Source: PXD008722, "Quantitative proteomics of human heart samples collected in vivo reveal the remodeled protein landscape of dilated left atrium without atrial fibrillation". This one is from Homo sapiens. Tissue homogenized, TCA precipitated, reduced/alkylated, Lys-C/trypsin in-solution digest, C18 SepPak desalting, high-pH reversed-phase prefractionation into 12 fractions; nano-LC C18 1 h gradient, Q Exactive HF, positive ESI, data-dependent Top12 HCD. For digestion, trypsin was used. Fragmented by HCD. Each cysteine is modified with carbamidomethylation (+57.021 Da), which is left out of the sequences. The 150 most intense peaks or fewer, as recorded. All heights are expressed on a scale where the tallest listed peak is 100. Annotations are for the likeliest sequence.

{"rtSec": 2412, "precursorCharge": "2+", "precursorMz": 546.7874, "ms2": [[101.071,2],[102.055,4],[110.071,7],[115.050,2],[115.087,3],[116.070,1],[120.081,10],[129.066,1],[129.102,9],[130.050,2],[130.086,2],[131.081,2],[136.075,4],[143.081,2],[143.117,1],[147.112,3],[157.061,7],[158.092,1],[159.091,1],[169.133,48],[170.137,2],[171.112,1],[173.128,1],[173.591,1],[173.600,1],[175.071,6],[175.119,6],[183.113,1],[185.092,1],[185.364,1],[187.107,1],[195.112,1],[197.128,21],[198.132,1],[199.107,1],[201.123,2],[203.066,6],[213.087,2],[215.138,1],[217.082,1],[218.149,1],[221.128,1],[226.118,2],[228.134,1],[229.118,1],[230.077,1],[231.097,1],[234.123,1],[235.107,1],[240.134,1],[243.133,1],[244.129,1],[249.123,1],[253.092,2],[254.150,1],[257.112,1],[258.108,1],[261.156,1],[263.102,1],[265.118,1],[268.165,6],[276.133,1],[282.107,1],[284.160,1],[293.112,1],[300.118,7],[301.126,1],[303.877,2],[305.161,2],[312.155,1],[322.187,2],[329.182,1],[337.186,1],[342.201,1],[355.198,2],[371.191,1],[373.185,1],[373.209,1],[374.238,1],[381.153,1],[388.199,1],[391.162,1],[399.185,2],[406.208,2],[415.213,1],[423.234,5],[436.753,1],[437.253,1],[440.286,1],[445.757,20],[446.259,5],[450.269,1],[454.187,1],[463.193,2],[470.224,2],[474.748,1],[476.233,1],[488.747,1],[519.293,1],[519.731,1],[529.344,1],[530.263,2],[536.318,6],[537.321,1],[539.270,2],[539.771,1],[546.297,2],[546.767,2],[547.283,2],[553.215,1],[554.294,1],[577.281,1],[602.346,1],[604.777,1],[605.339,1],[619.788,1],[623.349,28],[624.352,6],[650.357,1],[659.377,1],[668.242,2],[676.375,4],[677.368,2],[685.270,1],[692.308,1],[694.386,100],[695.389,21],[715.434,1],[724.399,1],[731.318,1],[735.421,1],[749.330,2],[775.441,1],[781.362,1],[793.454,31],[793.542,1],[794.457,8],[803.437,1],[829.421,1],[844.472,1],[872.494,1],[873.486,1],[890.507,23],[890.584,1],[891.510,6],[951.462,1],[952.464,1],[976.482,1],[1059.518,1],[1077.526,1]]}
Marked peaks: 175.119 = y1 +R; 322.187 = y2 +F; 423.234 = y3 +T; 536.318 = y4 +L; 623.349 = y5 +S; 694.386 = y6 +A; 793.454 = y7 +V; 890.507 = y8 +P; 445.757 = y8++; 203.066 = b2 +SD; 300.118 = b3 +P; 399.185 = b4 +V; 470.224 = b5 +A; 158.092 = y1-NH3; 305.161 = y2-NH3; 406.208 = y3-NH3; 519.293 = y4-NH3; 605.339 = y5-H2O; 676.375 = y6-H2O; 775.441 = y7-H2O; 872.494 = y8-H2O; 873.486 = y8-NH3; 436.753 = y8-H2O++; 282.107 = b3-H2O; 175.071 = a2; 371.191 = a4; 143.117 = internal-VA-CO; 169.133 = internal-PV-CO; 171.112 = internal-VA; 173.128 = internal-SL-CO; 183.113 = internal-SL-H2O; 185.092 = internal-DP-CO; 197.128 = internal-PV; 201.123 = internal-SL; 213.087 = internal-DP; 215.138 = internal-LT; 221.128 = internal-TF-CO; 249.123 = internal-TF; 268.165 = internal-PVA; 312.155 = internal-DPV; 355.198 = internal-PVAS; 373.209 = internal-ASLT; 120.081 = imm(F); 170.137 = internal-PV-CO M+1; 198.132 = internal-PV M+1; 437.253 = y8-H2O++ M+1; 446.259 = y8++ M+1; 537.321 = y4 M+1; 624.352 = y5 M+1; 695.389 = y6 M+1; 794.457 = y7 M+1; 891.510 = y8 M+1
Peptide call: SDPVASLTFR - 99%
Modifications: none | Precursor mass error: -0.8 ppm | Cleavages seen: 8 of 9 | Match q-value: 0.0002 | Taxon: Homo sapiens | Observed mass: 1091.560 Da